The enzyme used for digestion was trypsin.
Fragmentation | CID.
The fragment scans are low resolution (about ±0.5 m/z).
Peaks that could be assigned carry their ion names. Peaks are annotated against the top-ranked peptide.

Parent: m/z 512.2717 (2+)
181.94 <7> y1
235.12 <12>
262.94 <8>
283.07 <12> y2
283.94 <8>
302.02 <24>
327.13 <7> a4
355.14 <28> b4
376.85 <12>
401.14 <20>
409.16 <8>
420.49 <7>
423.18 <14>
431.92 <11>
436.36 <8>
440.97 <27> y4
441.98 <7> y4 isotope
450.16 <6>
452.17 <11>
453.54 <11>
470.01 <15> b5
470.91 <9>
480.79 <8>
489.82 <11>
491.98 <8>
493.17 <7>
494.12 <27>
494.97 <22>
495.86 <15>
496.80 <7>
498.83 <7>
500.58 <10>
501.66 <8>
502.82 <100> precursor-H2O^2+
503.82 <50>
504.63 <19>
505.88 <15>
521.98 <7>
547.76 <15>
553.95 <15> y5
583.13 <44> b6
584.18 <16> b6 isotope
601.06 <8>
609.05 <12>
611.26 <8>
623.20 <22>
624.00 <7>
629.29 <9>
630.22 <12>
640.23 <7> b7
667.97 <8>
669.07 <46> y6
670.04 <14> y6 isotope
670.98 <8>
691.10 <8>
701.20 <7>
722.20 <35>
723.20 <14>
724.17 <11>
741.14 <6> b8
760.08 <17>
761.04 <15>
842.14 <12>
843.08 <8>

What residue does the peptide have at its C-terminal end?
Y, tyrosine.

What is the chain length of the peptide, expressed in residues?
Residue count: 10.

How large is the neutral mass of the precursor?
1022.529 Da = 2 × (m/z − 1.00728).

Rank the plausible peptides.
{"AIGIDLGTTY": "99%"}

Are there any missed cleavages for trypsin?
Missed cleavages: none.